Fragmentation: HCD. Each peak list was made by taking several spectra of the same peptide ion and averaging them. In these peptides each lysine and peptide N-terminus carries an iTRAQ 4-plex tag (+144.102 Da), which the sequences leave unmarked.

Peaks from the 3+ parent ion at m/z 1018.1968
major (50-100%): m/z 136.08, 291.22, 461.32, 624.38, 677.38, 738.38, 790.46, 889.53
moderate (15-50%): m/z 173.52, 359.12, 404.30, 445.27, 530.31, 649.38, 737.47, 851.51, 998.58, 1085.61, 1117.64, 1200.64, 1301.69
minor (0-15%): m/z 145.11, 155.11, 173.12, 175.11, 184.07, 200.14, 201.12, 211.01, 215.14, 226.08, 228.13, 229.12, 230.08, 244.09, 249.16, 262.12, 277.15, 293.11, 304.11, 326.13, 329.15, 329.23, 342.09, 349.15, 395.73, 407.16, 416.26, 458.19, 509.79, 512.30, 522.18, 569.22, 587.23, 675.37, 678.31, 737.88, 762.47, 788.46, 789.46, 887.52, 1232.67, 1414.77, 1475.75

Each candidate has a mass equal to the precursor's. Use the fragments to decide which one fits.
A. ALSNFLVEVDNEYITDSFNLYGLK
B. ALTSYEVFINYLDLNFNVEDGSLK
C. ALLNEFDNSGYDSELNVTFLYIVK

A. Matched ions (b and y): 20 for A, 3 for B and 2 for C.

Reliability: confident, 99%
Annotated peaks: 291.22 (y_1), 404.30 (y_2), 461.32 (y_3), 624.38 (y_4), 737.47 (y_5), 851.51 (y_6), 998.58 (y_7), 1085.61 (y_8), 1200.64 (y_9), 1301.69 (y_10), 1414.77 (y_11), 329.23 (b_2), 416.26 (b_3), 530.31 (b_4), 677.38 (b_5), 790.46 (b_6), 889.53 (b_7), 1117.64 (b_9), 1232.67 (b_10), 1475.75 (b_12), 512.30 (b_4-H2O), 649.38 (a_5), 762.47 (a_6), 200.14 (internal-NL-CO), 201.12 (internal-LS), 215.14 (internal-IT), 226.08 (internal-NE-H2O), 228.13 (internal-NL), 229.12 (internal-VE), 230.08 (internal-DN), 244.09 (internal-NE), 249.16 (internal-YI-CO), 262.12 (internal-NF), 277.15 (internal-YI), 293.11 (internal-EY), 304.11 (internal-TDS), 329.15 (internal-VDN), 349.15 (internal-SNF), 359.12 (internal-DNE), 407.16 (internal-NEY), 458.19 (internal-EVDN), 522.18 (internal-DNEY), 136.08 (Imm-Y), 145.11 (cleaved tag)